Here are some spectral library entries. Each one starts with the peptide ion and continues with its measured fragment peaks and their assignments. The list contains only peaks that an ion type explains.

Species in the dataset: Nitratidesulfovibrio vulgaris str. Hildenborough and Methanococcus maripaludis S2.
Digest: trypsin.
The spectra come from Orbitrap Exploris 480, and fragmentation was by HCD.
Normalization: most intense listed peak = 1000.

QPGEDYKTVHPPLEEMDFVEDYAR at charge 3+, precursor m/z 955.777
110.072   49 imm H; 136.076   50 imm Y; 175.119   45 y(1); 187.072   35 internal GE; 208.109   40 b(2)-18; 409.220   102 y(3);
510.187   50 b(5)-17; 569.270   74 b(10)-18^2+; 569.767   85 b(10)-17^2+; 617.799   37 b(11)-18^2+; 653.292   44 y(5); 807.367   51 y(13)^2+;
852.401   50 b(15)-17^2+; 855.891   872 y(14)^2+; 899.432   86 y(7); 924.418   50 y(15)^2+; 949.780   417 prec-18^3+; 950.110   1000 prec-17^3+;
975.435   38 b(17)-17^2+; 1001.466   47 b(9)-17; 1014.459   48 y(8); 1024.479   43 y(17)^2+; 1088.524   44 y(18)^2+; 1137.536   119 b(10)-18;
1138.526   301 b(10)-17; 1145.490   44 y(9); 1170.067   38 y(19)^2+; 1274.545   43 y(10); 1320.623   34 y(22)^2+; 1613.734   67 y(13);
1710.778   48 y(14)
Probability: 99%

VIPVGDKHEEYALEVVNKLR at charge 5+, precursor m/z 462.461
102.055   130 imm E; 136.076   98 imm Y; 169.134   464 internal PV-28; 175.119   90 y(1); 185.165   1000 a(2); 197.129   141 internal PV;
213.160   214 b(2); 243.134   91 internal LE; 265.675   83 y(4)^2+; 288.204   80 y(2); 315.210   112 y(5)^2+; 364.743   179 y(6)^2+;
369.177   123 internal PVGD; 416.298   134 y(3); 429.265   119 y(7)^2+; 485.807   140 y(8)^2+; 530.342   661 y(4); 533.957   120 y(13)^3+;
576.653   85 y(14)^3+; 576.988   106 y(14)^3+ iso1; 602.857   91 y(10)^2+; 629.416   520 y(5); 634.003   370 y(16)^3+; 667.027   301 y(17)^3+;
728.479   241 y(6); 731.901   97 y(12)^2+; 800.429   112 y(13)^2+; 857.525   221 y(7)
Probability: 99%

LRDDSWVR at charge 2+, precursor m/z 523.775
112.087   87 imm R-17; 158.092   171 y(1)-17; 159.092   122 imm W; 175.119   1000 y(1); 253.166   357 b(2)-17; 257.162   152 y(2)-17;
270.193   138 b(2); 373.186   176 internal SWV; 385.220   144 b(3); 458.718   229 y(7)-17^2+; 467.230   133 y(7)^2+; 500.248   748 b(4);
514.770   200 prec-18^2+; 515.262   497 prec-17^2+; 547.300   910 y(4); 587.279   230 b(5); 662.328   282 y(5); 745.362   194 a(6);
759.340   88 y(6)-18; 773.360   751 b(6); 777.354   867 y(6); 844.434   485 a(7); 872.428   538 b(7); 916.428   321 y(7)-17
Probability: 99%

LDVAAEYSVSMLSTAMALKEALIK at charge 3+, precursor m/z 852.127
143.082   148 internal AA; 147.113   208 y(1); 171.113   233 internal VA; 201.124   267 a(2); 229.119   947 b(2); 260.197   215 y(2);
272.125   222 internal AAE; 286.140   329 internal DVA; 328.187   1000 b(3); 357.177   302 internal DVAA; 399.225   351 b(4); 442.267   173 a(5);
444.321   149 y(4); 470.263   233 b(5); 573.366   158 y(5); 599.303   175 b(6); 694.911   152 y(13)^2+; 701.459   204 y(6);
803.951   546 y(15)^2+; 814.543   226 y(7); 885.581   296 y(8); 897.003   715 y(17)^2+; 978.533   814 y(18)^2+; 1016.614   443 y(9);
1043.058   593 y(19)^2+; 1078.580   694 y(20)^2+; 1087.656   396 y(10); 1114.098   520 y(21)^2+; 1163.624   145 y(22)^2+; 1188.705   372 y(11);
1275.736   999 y(12); 1388.822   497 y(13); 1519.852   189 y(14); 1606.890   409 y(15)
Probability: 99%

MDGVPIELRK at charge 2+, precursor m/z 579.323
104.053   68 imm M; 129.103   71 y(1)-18; 219.080   24 a(2); 247.075   113 b(2); 272.125   18 internal DGV; 304.097   365 b(3);
375.170   226 a(4); 378.243   196 y(6)^2+; 403.165   43 b(4); 416.300   48 y(3); 456.287   10 y(8)^2+; 545.342   45 y(4);
609.372   25 internal PIELR; 658.426   30 y(5); 738.450   32 y(6)-17; 755.479   1000 y(6); 911.568   69 y(8); 1026.599   46 y(9)
Probability: 99%